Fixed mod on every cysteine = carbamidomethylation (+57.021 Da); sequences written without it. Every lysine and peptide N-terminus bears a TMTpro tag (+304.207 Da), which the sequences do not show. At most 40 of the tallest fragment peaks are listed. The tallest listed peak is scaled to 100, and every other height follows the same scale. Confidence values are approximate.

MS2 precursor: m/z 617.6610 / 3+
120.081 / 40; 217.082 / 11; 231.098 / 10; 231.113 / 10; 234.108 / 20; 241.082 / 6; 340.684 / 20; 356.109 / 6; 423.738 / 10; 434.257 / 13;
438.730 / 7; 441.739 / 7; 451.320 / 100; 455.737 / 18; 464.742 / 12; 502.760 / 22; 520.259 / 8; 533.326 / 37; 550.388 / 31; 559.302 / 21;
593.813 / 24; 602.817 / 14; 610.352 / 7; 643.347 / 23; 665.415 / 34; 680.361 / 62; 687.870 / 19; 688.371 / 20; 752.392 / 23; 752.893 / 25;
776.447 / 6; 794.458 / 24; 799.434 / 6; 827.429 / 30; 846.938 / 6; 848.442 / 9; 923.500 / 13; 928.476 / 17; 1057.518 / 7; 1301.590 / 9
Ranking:
* EVM(+15.99)FTEEDVK, probability 99%
Molecular formula: C69[13C]14H133N13[15N]4O27S
Theoretical neutral mass: 1849.9629 Da
Precursor error: -0.9 ppm
Neutral mass: 1849.961 Da
Residues the ladder does not order: none
Fragment matches: 120.081 -> imm F; 231.098 -> int TE; 434.257 -> b1; 451.320 -> y1; 533.326 -> b2; 550.388 -> y2; 665.415 -> y3; 680.361 -> b3; 776.447 -> y4-H2O; 794.458 -> y4; 799.434 -> a4; 827.429 -> b4; 923.500 -> y5; 928.476 -> b5; 1057.518 -> b6; 1301.590 -> b8

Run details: Biological source: Mus musculus. Experimental condition: extract: streptavidin-enriched biotinylated proteins; fraction: fraction 3. Proteolytic enzyme: trypsin. Ion dissociation was performed by HCD.